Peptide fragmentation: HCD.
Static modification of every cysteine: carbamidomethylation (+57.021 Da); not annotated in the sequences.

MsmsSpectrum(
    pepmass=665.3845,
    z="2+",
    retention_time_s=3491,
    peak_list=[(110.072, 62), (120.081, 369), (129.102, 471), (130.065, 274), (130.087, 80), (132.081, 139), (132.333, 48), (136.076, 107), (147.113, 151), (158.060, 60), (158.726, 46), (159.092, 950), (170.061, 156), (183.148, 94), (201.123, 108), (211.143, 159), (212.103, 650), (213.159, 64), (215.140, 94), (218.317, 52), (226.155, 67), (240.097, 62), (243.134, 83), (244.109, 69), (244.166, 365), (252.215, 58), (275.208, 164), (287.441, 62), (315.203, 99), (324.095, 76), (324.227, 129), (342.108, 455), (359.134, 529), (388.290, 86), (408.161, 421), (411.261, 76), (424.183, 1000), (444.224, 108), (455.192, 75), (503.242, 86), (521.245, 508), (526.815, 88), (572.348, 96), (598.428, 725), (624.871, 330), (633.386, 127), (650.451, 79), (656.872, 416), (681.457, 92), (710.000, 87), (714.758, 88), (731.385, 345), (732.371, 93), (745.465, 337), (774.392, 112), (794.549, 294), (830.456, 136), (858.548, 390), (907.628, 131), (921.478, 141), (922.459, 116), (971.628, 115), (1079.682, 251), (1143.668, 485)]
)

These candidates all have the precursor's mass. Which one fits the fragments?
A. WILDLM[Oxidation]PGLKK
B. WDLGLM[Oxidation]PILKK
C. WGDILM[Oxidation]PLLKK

C
Matched b and y fragment ions: 5 for A, 8 for B and 11 for C.

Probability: 0.99
Labelled peaks: 129.102 [y1-H2O] | 130.087 [y1-NH3] | 147.113 [y1] | 159.092 [W immonium] | 244.109 [b2] | 275.208 [y2] | 324.227 [PLL internal] | 359.134 [b3] | 388.290 [y3] | 572.348 [y10^2+] | 598.428 [y5] | 633.386 [parent-CH4SO^2+] | 656.872 [parent-NH3^2+] | 745.465 [y6] | 794.549 [y7-CH4SO] | 858.548 [y7] | 907.628 [y8-CH4SO] | 971.628 [y8] | 1079.682 [y10-CH4SO] | 1143.668 [y10]